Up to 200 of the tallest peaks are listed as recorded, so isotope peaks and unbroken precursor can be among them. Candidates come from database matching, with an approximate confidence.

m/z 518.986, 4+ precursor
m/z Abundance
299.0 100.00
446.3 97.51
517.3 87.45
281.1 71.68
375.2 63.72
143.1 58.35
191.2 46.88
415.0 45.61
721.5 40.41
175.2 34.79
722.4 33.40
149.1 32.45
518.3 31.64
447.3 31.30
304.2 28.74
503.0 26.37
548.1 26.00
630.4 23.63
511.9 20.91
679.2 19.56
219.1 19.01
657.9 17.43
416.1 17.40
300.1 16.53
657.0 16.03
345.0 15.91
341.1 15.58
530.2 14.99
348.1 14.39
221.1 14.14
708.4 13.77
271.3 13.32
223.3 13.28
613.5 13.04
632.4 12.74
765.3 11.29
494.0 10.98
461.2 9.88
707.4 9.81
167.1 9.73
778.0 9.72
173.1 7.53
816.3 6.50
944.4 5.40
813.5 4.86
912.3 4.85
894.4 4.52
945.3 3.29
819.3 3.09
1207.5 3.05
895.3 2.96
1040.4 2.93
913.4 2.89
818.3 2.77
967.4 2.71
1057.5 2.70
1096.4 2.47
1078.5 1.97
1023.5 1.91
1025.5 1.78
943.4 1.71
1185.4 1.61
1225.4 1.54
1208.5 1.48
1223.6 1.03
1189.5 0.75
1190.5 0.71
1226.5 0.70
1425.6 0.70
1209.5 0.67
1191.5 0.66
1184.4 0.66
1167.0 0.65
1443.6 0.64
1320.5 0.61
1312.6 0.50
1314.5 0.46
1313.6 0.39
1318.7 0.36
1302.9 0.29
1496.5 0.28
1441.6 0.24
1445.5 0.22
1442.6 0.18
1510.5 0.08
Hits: {"CPCAQKICPDPGSDPEGSLR": "secure"}
PTMs: none
Chemical formula: C84H137N25O30S3
Calculated monoisotopic mass: 2071.9125 Da
Matched intensity: 23%
Protein match: General transcription factor 3C polypeptide 1 (Gtf3c1, Q8K284)
Location: 1051-1070
Precursor neutral mass: 2071.915 Da
Assignments:
y1 175.2
y5²⁺ 281.1
b3 304.2
b5 503.0
b9 944.4
b10²⁺ 530.2
b14²⁺ 708.4
y2-NH3 271.3
a2 173.1
a8 819.3
y3 or b4 375.2
b6-H2O or y12²⁺ 613.5
b9 isotope 945.3

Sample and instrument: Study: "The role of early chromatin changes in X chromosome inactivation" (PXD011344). Source species: Mus musculus. The digest was prepared with trypsin. Instrument and fragmentation method: Orbitrap Fusion, HCD. Fragments were measured at unit resolution, so match them within 0.5 m/z.